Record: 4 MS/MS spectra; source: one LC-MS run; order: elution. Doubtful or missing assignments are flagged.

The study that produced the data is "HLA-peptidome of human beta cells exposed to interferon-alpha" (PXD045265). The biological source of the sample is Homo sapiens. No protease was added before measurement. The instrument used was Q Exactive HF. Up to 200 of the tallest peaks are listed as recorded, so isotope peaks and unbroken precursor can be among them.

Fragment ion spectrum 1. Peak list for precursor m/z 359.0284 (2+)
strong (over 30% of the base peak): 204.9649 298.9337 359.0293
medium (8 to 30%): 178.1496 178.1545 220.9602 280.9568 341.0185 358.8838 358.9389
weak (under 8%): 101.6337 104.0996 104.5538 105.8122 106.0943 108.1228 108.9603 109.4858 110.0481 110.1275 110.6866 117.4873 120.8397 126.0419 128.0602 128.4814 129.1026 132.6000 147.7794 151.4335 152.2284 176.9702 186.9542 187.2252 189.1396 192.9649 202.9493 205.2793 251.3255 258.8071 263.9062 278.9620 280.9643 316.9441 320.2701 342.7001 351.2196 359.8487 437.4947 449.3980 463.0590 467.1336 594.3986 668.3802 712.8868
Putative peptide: no confident match

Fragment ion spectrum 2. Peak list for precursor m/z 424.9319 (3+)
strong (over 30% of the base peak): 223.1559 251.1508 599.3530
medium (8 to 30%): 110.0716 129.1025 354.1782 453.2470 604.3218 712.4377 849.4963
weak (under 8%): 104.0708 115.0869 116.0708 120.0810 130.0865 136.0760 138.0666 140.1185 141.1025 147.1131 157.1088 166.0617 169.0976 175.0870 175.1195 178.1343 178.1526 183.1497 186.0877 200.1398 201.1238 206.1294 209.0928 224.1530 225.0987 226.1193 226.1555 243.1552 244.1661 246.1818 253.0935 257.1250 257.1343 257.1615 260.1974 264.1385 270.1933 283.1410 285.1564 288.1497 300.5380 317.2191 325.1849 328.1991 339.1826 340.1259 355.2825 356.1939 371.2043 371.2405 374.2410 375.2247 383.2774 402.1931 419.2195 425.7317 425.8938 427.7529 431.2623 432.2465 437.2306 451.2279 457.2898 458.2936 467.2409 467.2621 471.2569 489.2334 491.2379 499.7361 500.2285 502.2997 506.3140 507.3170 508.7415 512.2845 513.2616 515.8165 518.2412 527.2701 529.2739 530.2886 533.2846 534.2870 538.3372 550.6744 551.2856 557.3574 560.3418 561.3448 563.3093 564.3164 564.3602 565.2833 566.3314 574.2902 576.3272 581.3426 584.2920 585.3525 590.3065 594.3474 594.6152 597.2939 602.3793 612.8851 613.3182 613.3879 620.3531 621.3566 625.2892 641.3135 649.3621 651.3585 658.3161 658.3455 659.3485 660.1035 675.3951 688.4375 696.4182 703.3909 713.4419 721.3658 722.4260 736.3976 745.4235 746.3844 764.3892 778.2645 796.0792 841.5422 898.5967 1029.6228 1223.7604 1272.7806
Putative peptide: IRAMIKKDGLK
Estimated probability: 0.90
Lower-ranked matches: nothing close
Mass error: -0.7 ppm | Protein's organism: Homo sapiens
Fragment assignments: 147.1131 -> y1; 260.1974 -> y2; 317.2191 -> y3; 432.2465 -> y4; 560.3418 -> y5; 688.4375 -> y6; 502.2997 -> y9++; 270.1933 -> b2; 585.3525 -> b5; 841.5422 -> b7; 129.1025 -> y1-H2O; 130.0865 -> y1-NH3; 696.4182 -> b6-NH3; 557.3574 -> a5; 1272.7806 -> precursor; 561.3448 -> y5 isotope
Probable second peptide in the scan: HLPAGGAVK, 2+, precursor 425.25. Ions: 246.1818 -> y2; 251.1508 -> b2; 374.2410 -> y4; 431.2623 -> y5; 533.2846 -> b6; 599.3530 -> y7; 604.3218 -> b7; 703.3909 -> b8; 712.4377 -> y8

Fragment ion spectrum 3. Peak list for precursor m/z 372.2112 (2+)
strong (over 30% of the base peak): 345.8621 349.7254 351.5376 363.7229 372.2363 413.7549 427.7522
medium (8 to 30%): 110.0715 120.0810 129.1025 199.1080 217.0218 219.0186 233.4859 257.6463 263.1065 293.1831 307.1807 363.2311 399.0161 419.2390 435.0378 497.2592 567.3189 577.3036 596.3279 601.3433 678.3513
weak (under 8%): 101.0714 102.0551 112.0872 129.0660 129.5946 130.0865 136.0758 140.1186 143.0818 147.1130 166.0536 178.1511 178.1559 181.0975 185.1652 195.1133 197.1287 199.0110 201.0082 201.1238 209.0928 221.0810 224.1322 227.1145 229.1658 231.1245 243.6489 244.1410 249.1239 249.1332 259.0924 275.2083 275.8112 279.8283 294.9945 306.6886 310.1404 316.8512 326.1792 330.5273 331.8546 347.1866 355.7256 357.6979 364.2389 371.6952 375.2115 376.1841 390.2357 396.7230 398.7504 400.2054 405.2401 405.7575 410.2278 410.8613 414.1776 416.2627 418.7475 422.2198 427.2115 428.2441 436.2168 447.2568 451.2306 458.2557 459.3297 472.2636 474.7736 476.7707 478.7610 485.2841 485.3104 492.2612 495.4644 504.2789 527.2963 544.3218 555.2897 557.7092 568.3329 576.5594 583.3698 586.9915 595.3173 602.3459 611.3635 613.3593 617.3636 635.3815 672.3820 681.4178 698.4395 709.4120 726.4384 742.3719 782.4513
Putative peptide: no confident match

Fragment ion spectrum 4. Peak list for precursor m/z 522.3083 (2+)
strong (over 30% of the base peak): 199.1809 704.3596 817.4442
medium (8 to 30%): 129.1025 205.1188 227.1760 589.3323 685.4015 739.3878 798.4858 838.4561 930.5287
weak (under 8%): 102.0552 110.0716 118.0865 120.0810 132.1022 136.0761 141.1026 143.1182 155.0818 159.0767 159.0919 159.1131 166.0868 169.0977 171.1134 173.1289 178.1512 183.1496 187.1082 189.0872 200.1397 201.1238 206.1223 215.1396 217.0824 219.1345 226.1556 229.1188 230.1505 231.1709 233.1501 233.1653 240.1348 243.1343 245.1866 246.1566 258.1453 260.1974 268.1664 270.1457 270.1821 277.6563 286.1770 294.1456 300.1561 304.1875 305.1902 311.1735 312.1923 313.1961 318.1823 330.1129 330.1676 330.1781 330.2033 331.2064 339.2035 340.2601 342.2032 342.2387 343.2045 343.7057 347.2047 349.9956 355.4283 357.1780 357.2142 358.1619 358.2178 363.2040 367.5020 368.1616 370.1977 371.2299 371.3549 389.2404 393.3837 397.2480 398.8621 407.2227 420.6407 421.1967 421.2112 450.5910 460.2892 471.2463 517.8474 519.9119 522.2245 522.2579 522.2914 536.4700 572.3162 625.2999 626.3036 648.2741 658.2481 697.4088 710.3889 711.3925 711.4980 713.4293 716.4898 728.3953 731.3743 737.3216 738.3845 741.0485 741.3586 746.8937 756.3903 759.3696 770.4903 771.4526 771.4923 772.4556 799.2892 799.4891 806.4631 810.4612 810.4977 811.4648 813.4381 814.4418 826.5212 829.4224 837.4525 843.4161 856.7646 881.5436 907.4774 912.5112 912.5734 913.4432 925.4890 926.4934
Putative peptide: LLLDEITRA
Estimated probability: 0.95
Lower-ranked matches: nothing close
Mass error: -0.2 ppm | Protein's organism: Homo sapiens
Fragment assignments: 246.1566 -> y2; 347.2047 -> y3; 460.2892 -> y4; 589.3323 -> y5; 704.3596 -> y6; 817.4442 -> y7; 930.5287 -> y8; 227.1760 -> b2; 340.2601 -> b3; 697.4088 -> b6; 330.1781 -> y3-NH3; 912.5112 -> y8-H2O; 199.1809 -> a2; 201.1238 -> LD-CO internal; 215.1396 -> IT internal; 229.1188 -> LD internal; 243.1343 -> EI internal; 342.2032 -> LLD internal; 358.1619 -> LDE internal; 471.2463 -> LLDE internal; 102.0552 -> E immonium; 343.2045 -> LLD internal isotope
Probable second peptide in the scan: KEYFGIVSV, 2+, precursor 521.28. Ions: 118.0865 -> y1; 205.1188 -> y2; 258.1453 -> b2; 304.1875 -> y3; 421.2112 -> b3; 625.2999 -> b5; 738.3845 -> b6; 837.4525 -> b7